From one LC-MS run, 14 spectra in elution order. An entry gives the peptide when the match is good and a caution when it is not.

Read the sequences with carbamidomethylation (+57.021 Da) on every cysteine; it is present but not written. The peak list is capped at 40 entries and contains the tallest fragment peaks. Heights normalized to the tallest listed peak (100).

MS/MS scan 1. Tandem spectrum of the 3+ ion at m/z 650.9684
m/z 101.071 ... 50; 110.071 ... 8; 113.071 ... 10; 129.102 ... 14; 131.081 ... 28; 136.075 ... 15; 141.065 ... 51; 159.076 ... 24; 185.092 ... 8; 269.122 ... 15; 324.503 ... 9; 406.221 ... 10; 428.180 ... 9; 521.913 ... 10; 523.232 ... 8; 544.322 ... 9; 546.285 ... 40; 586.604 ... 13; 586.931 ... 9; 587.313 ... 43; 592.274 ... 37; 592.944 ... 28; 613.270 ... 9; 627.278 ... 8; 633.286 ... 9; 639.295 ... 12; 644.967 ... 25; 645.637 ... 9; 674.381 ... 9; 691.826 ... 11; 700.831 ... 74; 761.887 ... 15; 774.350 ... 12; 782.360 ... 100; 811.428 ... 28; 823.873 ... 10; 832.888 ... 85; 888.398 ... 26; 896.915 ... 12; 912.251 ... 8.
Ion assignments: 546.285: y5, 674.381: y6 +K, 406.221: y7++ +H, 700.831: y12++, 782.360: y13++ +Y, 832.888: y14++ +T, 896.915: y15++ +Q, 159.076: b2 +GT, 129.102: y1-H2O, 691.826: y12-H2O++, 823.873: y14-H2O++, 888.398: y15-NH3++, 141.065: b2-H2O, 269.122: b3-H2O, 131.081: a2, 644.967: prec-H2O+++, 185.092: internal PS, 101.071: imm. Q, 110.071: imm. H, 136.075: imm. Y
Matches:
#1 GTQTYTCN(deam)VNHKPSNTK: weak, 55%
#2 GTQTYTCNVN(deam)HKPSNTK: very weak, 35%
The fragments leave the site open.
Measured neutral mass: 1949.883 Da

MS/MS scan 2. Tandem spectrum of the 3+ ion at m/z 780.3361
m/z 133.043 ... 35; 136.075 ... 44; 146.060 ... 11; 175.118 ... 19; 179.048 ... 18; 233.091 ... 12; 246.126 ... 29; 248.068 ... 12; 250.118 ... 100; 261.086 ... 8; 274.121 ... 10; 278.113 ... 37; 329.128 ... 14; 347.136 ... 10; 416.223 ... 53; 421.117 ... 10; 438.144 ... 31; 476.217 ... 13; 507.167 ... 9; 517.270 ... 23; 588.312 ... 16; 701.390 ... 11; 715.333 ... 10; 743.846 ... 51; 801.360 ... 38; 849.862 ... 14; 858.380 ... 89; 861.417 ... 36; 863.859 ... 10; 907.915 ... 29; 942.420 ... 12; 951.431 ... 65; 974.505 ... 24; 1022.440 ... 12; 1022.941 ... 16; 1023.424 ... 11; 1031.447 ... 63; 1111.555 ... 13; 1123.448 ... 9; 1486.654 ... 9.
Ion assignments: 175.118: y1 +R, 416.223: y4 +PGS, 517.270: y5 +T, 588.312: y6 +A, 701.390: y7 +L, 861.417: y8 +C, 974.505: y9 +L, 1111.555: y10 +H, 715.333: y13++ +GCT, 743.846: y14++ +G, 801.360: y15++ +N(deam), 858.380: y16++ +N, 907.915: y17++ +V, 951.431: y18++ +S, 1031.447: y19++ +C, 278.113: b2 +NY, 438.144: b3 +C, 849.862: y16-NH3++, 942.420: y18-H2O++, 1022.440: y19-H2O++, 1022.941: y19-NH3++, 261.086: b2-NH3, 421.117: b3-NH3, 507.167: b4-H2O, 250.118: a2, 246.126: internal LC-CO, 248.068: internal CS, 274.121: internal LC, 329.128: internal CSV-H2O, 347.136: internal CSV, 133.043: imm. C(cam), 136.075: imm. Y
Matches:
#1 NYCSVNN(deam)GGCTHLCLATPGSR: very strong, 98%
Bond coverage: 15 of 20
Measured neutral mass: 2337.986 Da

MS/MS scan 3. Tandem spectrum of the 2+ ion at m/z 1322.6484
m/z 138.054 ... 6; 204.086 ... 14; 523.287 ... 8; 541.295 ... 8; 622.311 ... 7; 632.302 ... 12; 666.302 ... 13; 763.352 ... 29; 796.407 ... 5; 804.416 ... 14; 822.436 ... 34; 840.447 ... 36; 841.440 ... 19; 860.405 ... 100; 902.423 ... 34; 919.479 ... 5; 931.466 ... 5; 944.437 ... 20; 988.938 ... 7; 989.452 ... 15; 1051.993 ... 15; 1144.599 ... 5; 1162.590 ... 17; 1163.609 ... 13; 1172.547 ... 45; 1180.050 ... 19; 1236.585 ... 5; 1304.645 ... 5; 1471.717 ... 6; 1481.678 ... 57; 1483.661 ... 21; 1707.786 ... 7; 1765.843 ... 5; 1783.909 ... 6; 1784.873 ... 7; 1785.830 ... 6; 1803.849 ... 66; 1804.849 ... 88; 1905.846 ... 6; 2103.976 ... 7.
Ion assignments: 666.302: y6, 763.352: y7 +P, 860.405: y8 +P, 1172.547: y11 +PSQ, 1481.678: y14 +PPD, 1803.849: y17 +PPQ, 902.423: y17++, 1051.993: y20++ +PTT, 541.295: b6, 840.447: b9 +PTT, 1162.590: b12 +PPQ, 1471.717: b15 +PPD, 1785.830: y17-H2O, 944.437: y18-NH3++, 523.287: b6-H2O, 822.436: b9-H2O, 919.479: b10-H2O, 1144.599: b12-H2O, 1765.843: b18-H2O, 632.302: internal PPQPPD, 1804.849: y17 isotope
Matches:
#1 ATLGPTPTTPPQPPDPSQPPPGPMQH with an M+1 precursor: strong, 90%
Bond coverage: 7 of 25
Measured neutral mass: 2643.282 Da (M+1 peak)

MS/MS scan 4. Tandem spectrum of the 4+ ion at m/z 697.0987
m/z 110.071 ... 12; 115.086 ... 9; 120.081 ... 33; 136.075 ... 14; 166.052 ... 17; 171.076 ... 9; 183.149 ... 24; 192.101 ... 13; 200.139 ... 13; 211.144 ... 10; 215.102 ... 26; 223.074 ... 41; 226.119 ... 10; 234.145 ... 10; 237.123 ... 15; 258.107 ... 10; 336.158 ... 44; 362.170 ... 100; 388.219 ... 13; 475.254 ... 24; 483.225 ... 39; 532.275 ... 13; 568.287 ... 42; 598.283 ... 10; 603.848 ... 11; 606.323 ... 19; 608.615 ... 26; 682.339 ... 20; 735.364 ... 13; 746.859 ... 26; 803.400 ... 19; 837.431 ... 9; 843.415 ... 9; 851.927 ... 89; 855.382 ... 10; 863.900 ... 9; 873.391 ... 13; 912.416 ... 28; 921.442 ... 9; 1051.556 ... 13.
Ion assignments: 234.145: y2 +SK, 682.339: y13++, 746.859: y14++ +E, 803.400: y15++ +L, 851.927: y16++ +P, 568.287: y16+++, 837.431: y24+++, 873.391: b9, 843.415: y16-NH3++, 171.076: b2-H2O, 258.107: b3-H2O, 855.382: b9-H2O, 598.283: internal PQGLDS, 110.071: imm. H
Matches:
#1 STSPQGLDSPLPLEGSGAHQVLHNESK: strong, 90%
Bond coverage: 7 of 26
Measured neutral mass: 2784.366 Da

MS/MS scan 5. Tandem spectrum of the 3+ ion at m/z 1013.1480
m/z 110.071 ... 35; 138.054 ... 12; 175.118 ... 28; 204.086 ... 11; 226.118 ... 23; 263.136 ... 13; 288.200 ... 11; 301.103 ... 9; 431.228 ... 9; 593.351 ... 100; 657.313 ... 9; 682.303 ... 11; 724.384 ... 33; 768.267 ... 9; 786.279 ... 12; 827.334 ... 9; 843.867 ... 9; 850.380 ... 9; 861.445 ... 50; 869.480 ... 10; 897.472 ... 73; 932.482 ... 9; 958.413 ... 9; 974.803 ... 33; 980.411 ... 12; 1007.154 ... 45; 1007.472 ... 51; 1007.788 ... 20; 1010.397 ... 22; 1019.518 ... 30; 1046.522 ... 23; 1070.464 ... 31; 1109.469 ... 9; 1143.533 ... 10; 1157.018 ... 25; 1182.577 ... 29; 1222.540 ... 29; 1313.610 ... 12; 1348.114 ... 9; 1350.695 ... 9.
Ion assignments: 175.118: y1 +R, 288.200: y2 +L, 593.351: y5 +PAH, 724.384: y6 +M, 861.445: y7 +H, 431.228: y7++, 932.482: y8 +A, 1019.518: y9 +S, 1182.577: y10 +Y, 1313.610: y11 +M, 657.313: y11++, 843.867: y14++ +DEE, 1070.464: y18++, 897.472: b9, 1350.695: b13, 1157.018: b21++, 1222.540: b22++ +M, 869.480: a9, 226.118: internal PQ, 110.071: imm. H
Matches:
#1 DRAPLTATAPQLDDEEMYSAHMPAHLR with an M+1 precursor: strong, 90%
Bond coverage: 11 of 26
Measured neutral mass: 3036.422 Da (M+1 peak)

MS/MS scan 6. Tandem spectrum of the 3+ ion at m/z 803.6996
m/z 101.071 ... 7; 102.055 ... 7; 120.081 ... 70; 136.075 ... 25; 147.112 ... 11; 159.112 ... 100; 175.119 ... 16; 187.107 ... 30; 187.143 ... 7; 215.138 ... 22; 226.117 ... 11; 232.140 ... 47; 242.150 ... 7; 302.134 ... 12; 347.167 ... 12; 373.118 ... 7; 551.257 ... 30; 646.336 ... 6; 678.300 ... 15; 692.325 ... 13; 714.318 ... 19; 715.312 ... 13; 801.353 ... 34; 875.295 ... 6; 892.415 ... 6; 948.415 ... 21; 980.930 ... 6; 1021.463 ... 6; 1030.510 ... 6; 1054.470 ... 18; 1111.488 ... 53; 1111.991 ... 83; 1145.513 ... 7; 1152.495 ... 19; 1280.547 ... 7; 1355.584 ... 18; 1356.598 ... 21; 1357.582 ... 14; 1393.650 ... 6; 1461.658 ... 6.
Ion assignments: 175.119: y1 +R, 232.140: y2 +G, 347.167: y3 +D, 551.257: y5 +GF, 714.318: y6 +Y, 801.353: y7 +S, 948.415: y8 +F, 1111.488: y19++, 187.107: b2 +SV, 302.134: b3 +D, 159.112: a2, 226.117: internal PQ, 242.150: internal QL, 101.071: imm. Q, 102.055: imm. E, 120.081: imm. F, 136.075: imm. Y, 1111.991: y19++ isotope
Matches:
#1 SVDFSRPQLGEDEFSYGFDGR with an M+1 precursor: moderate, 75%
#2 SVDFSRPQ(deam)LGEDEFSYGFDGR: very weak, 15%
Either deamidation, or the instrument picked a heavier isotope.
Measured neutral mass: 2408.077 Da (M+1 peak)

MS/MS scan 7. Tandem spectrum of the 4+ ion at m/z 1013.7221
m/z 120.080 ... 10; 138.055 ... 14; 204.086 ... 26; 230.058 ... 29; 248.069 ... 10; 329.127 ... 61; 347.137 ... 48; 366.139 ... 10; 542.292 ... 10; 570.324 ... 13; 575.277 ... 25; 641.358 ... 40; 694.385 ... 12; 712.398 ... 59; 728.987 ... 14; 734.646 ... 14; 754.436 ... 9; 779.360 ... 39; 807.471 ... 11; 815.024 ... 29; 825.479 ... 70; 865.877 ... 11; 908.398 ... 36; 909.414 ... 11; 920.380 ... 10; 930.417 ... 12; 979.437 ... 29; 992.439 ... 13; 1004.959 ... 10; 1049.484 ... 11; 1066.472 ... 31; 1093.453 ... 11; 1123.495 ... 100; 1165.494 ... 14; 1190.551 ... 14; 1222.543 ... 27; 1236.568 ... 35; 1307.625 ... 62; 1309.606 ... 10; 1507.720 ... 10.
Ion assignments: 575.277: y5, 779.360: y7 +GF, 908.398: y8 +E, 979.437: y9 +A, 1066.472: y10 +S, 1123.495: y11 +G, 1236.568: y12 +I, 1307.625: y13 +A, 1507.720: y15 +SI, 248.069: b2 +CS, 347.137: b3 +V, 1165.494: b22++, 230.058: b2-H2O, 329.127: b3-H2O, 120.080: imm. F
Matches:
#1 CSVPGYDASGHVEDLAAEQNTQITSIAIGSAEGFNQADK with an M+1 precursor: strong, 90%
Bond coverage: 12 of 38
Measured neutral mass: 4050.859 Da (M+1 peak)

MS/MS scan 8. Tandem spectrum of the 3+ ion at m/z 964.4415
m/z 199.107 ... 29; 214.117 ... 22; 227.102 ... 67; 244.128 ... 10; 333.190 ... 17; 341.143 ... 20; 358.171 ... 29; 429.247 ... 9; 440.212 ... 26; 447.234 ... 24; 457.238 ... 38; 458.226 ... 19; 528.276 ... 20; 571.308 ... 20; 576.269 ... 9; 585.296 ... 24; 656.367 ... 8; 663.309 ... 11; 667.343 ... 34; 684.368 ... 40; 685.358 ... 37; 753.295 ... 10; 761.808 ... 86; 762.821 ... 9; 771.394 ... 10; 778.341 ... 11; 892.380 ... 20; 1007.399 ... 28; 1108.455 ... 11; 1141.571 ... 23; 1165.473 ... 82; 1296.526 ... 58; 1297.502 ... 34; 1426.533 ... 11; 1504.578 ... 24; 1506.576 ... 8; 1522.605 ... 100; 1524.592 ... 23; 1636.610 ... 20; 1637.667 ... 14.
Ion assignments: 333.190: y2 +WK, 447.234: y3 +N, 576.269: y4 +E, 663.309: y5 +S, 778.341: y6 +D, 892.380: y7 +N, 1007.399: y8 +D, 1108.455: y9 +T, 1165.473: y10 +G, 1296.526: y11 +M, 1522.605: y13 +PE, 761.808: y13++, 1637.667: y14 +N(deam), 244.128: b3 +SGV, 358.171: b4 +N, 457.238: b5 +V, 528.276: b6 +A, 585.296: b7 +G, 684.368: b8 +V, 771.394: b9 +S, 1141.571: b12 +LQE, 1504.578: y13-H2O, 753.295: y13-NH3++, 341.143: b4-NH3, 440.212: b5-NH3, 667.343: b8-NH3, 429.247: a5, 656.367: a8, 199.107: internal PE-CO, 214.117: internal VN, 227.102: internal PE, 458.226: internal SLQE
Matches:
#1 SGVNVAGVSLQELN(deam)PEMGTDNDSENWK: weak, 60%
#2 SGVNVAGVSLQELNPEMGTDNDSENWK with an M+1 precursor: very weak, 35%
Either deamidation, or the instrument picked a heavier isotope.
Measured neutral mass: 2890.303 Da

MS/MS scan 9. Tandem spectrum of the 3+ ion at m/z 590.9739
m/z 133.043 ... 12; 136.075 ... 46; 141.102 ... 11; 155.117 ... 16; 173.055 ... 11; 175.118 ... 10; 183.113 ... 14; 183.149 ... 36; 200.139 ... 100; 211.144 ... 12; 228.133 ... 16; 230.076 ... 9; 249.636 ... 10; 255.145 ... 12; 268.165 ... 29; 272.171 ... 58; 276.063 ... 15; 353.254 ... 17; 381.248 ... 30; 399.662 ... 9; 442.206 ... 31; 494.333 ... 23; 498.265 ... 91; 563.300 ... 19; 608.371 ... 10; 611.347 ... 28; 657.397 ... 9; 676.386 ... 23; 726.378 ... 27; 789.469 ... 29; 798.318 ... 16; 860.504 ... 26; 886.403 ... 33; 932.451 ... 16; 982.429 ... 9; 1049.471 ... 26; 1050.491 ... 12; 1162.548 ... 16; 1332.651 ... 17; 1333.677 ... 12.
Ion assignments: 175.118: y1 +R, 272.171: y2 +P, 498.265: y4 +PE, 249.636: y4++, 611.347: y5 +L, 726.378: y6 +D, 886.403: y7 +C, 1049.471: y8 +Y, 1162.548: y9 +L, 1332.651: y11 +GL, 228.133: b2 +NI, 608.371: b6, 255.145: y2-NH3, 200.139: a2, 183.149: internal IP-CO, 211.144: internal IP, 268.165: internal PIG, 276.063: internal CD, 381.248: internal IPIG, 494.333: internal PIGLL, 657.397: internal PIGLLY, 133.043: imm. C(cam), 136.075: imm. Y
Matches:
#1 NIPIGLLYCDLPEPR with an M+1 precursor: moderate, 70%
#2 N(deam)IPIGLLYCDLPEPR: very weak, 20%
Either deamidation, or the instrument picked a heavier isotope.
Measured neutral mass: 1769.900 Da (M+1 peak)

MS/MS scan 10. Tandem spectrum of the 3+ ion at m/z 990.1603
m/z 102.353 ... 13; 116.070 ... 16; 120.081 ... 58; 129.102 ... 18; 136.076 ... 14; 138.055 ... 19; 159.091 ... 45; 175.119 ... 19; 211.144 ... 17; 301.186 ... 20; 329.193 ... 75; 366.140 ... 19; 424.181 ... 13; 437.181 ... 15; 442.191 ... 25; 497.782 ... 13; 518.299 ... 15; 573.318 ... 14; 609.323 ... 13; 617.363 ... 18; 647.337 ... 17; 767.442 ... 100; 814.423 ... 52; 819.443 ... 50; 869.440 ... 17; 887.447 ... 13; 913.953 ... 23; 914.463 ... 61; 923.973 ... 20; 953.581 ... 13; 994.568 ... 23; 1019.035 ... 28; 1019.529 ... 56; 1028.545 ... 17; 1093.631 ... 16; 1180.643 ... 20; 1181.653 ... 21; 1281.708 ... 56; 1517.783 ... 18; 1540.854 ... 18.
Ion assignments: 175.119: y1 +R, 329.193: y3 +PG, 767.442: y7, 994.568: y9 +NI, 497.782: y9++, 1093.631: y10 +V, 1281.708: y12 +TS, 1540.854: y15 +STA, 819.443: y16++ +P, 136.076: imm. Y
Matches:
#1 (ac)-EEGDEPQYLDLPSTATSVNIPDLLPGR: strong, 90%
Bond coverage: 8 of 26
Measured neutral mass: 2967.459 Da

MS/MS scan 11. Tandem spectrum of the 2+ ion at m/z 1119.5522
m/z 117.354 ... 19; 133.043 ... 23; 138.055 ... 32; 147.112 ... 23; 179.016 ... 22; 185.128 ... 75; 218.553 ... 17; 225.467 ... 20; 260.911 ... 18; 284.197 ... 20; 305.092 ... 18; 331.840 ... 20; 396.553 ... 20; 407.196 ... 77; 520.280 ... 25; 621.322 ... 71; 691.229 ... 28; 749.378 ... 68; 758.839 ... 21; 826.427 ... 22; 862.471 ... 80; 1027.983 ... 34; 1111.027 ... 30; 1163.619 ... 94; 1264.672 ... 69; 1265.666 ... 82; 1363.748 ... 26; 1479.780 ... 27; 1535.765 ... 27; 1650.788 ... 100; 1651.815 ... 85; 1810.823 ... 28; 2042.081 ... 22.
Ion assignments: 147.112: y1 +K, 407.196: y3 +ME, 520.280: y4 +I, 621.322: y5 +T, 749.378: y6 +Q, 862.471: y7 +L, 1163.619: y10 +STI, 1264.672: y11 +T, 1363.748: y12 +V, 1810.823: y16, 185.128: b2 +IA, 284.197: b3 +V, 1111.027: prec-NH3++, 305.092: internal GSC, 133.043: imm. C(cam), 1265.666: y11 isotope
Matches:
#1 IAVGSCN(deam)GDVTSTILQTIMEK: very strong, 99%
Bond coverage: 12 of 20
Measured neutral mass: 2237.090 Da

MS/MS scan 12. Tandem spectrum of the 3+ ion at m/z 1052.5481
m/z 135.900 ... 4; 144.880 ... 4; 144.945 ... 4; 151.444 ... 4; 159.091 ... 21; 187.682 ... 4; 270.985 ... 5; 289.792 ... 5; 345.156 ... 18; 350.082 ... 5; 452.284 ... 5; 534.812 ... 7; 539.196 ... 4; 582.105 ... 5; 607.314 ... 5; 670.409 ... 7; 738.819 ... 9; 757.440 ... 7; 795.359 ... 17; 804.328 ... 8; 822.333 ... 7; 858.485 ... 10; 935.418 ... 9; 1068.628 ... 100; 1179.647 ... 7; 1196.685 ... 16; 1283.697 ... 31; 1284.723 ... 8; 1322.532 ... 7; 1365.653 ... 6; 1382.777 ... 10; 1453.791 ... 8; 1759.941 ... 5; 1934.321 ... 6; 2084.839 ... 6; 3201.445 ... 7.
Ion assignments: 670.409: y6, 757.440: y7 +S, 858.485: y8 +T, 1068.628: y10 +PI, 534.812: y10++, 1196.685: y11 +Q, 1283.697: y12 +S, 1382.777: y13 +V, 1453.791: y14 +A, 345.156: b3 +SAW, 822.333: b8, 935.418: b9 +L, 1322.532: b13, 1179.647: y11-NH3, 804.328: b8-H2O, 452.284: internal PGILA, 159.091: imm. W
Matches:
#1 SAWFGDSALSEGNPGILAVSQPITSPEILAK: strong, 90%
Bond coverage: 12 of 30
Measured neutral mass: 3154.622 Da

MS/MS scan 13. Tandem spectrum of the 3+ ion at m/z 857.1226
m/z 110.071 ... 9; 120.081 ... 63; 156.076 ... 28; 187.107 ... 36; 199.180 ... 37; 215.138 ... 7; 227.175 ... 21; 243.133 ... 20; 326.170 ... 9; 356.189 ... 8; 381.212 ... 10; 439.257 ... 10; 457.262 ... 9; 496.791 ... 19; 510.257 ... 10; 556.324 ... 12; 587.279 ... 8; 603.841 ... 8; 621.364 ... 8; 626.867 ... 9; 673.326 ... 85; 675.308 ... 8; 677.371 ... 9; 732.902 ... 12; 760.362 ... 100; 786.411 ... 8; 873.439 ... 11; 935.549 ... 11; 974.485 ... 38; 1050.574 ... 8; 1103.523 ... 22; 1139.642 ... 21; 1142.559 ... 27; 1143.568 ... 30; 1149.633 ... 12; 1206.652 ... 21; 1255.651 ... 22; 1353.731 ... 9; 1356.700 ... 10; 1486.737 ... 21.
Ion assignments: 156.076: y1 +H, 356.189: y3 +SI, 673.326: y6 +PGY, 760.362: y7 +S, 873.439: y8 +I, 974.485: y9 +T, 1103.523: y10 +E, 1050.574: b10, 1149.633: b11 +V, 1206.652: b12 +G, 603.841: b12++, 1353.731: b13 +F, 677.371: b13++, 621.364: b6-H2O, 1142.559: b22-NH3++, 187.107: a2, 215.138: internal LT, 243.133: internal LE, 457.262: internal LETI, 110.071: imm. H, 120.081: imm. F
Matches:
#1 DVPLTIKDPAVGFLETISPGYSIH: strong, 90%
Bond coverage: 11 of 23
Measured neutral mass: 2568.346 Da

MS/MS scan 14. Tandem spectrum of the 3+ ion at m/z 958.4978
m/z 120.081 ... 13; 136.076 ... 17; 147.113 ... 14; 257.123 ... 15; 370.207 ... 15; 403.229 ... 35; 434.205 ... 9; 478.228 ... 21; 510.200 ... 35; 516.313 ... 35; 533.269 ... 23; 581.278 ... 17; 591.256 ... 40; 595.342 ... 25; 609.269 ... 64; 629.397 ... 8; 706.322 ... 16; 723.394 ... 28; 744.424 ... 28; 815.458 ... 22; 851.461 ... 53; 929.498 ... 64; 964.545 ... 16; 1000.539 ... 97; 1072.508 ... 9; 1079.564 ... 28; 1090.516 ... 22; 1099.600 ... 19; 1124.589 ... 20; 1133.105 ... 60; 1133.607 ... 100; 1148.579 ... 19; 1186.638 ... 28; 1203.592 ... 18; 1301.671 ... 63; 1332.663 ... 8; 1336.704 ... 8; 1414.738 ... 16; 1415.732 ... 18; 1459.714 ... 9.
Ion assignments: 147.113: y1 +K, 403.229: y4 +NAA, 516.313: y5 +I, 629.397: y6 +I, 744.424: y7 +D, 815.458: y8 +A, 929.498: y9 +N, 1000.539: y10 +A, 1099.600: y11 +V, 1186.638: y12 +S, 1301.671: y13 +D, 1414.738: y14 +I, 1133.105: y22++, 478.228: b5, 609.269: b6 +M, 706.322: b7 +P, 1090.516: b11, 1203.592: b12 +L, 1459.714: b14 +QQ, 1124.589: y22-NH3++, 591.256: b6-H2O, 1072.508: b11-H2O, 257.123: internal QQ, 370.207: internal LQQ, 595.342: internal PPSTVL, 136.076: imm. Y, 1133.607: y22++ isotope, 1415.732: y14 isotope
Matches:
#1 VAGSYMPPSTVLQQIDSVANADIINAAK: very strong, 99%
Bond coverage: 17 of 27
Measured neutral mass: 2872.472 Da

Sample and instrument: The material is from Homo sapiens. Conditions of this sample: fraction: 04. The experiment used HCD for fragmentation.